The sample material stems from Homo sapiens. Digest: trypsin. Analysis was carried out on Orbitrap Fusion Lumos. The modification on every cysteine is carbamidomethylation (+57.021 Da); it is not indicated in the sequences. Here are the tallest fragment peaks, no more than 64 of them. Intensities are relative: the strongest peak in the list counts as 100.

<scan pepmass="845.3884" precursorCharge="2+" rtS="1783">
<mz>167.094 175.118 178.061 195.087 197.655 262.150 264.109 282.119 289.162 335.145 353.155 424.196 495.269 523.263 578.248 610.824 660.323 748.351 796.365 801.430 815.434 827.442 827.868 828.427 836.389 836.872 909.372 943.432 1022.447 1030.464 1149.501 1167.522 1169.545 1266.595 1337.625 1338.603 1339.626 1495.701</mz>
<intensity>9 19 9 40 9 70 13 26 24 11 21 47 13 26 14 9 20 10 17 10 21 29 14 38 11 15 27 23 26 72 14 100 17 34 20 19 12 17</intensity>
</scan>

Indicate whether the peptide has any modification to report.
No reportable modification.

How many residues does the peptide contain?
Its length is 16 residues.

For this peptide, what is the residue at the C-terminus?
Arginine, written R.

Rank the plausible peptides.
GHSAAVHSFAFSNDSR
Chance of being right: 0.99

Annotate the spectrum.
167.094 is a2+ | 175.118 is y1+ | 195.087 is b2+ | 262.150 is y2+ | 264.109 is b3-H2O+ | 282.119 is b3+ | 335.145 is b4-H2O+ | 353.155 is b4+ | 424.196 is b5+ | 495.269 is a6+ | 523.263 is b6+ | 578.248 is y5+ | 660.323 is b7+ | 748.351 is y14++ | 796.365 is y7+ | 836.389 is precursor-H2O++ | 836.872 is precursor-NH3++ | 943.432 is y8+ | 1030.464 is y9+ | 1149.501 is y10-H2O+ | 1167.522 is y10+ | 1266.595 is y11+ | 1337.625 is y12+ | 1495.701 is y14+